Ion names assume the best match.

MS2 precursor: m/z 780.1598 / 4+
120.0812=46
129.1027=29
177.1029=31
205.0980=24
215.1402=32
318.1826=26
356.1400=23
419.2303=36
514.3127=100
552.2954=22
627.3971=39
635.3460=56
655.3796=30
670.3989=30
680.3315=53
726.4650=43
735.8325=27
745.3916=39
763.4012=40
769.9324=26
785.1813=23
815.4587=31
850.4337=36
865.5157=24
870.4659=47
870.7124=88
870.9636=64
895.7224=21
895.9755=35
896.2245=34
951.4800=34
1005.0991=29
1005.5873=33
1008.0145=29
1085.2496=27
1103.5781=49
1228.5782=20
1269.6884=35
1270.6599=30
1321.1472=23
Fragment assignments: y6 = 680.33; y8 = 850.43; y11 = 1103.58; y11++ = 552.30; y16++ = 815.46; b3 = 356.14; b13 = 1228.58; b19++ = 951.48; b20++ = 1008.01; y1-H2O = 129.10; imm F = 120.08
Peptide: MSHISTGGGASLEFLEGKVLPGVAVLM(ox)DTGK (confidence 0.60)
Measured neutral mass: 3116.610 Da

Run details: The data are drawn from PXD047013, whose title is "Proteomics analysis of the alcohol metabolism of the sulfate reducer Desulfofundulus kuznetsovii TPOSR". The sample was sourced from Desulfofundulus sp. TPOSR. The sample: strain: TPOSR (DSM 110707); genome: GCF_011393055.1; material: cells; treatment: lactate (20 mM) as electron donor; time: mid-exponential phase. Protease for the digest: trypsin. Setup: Orbitrap Exploris 480, HCD.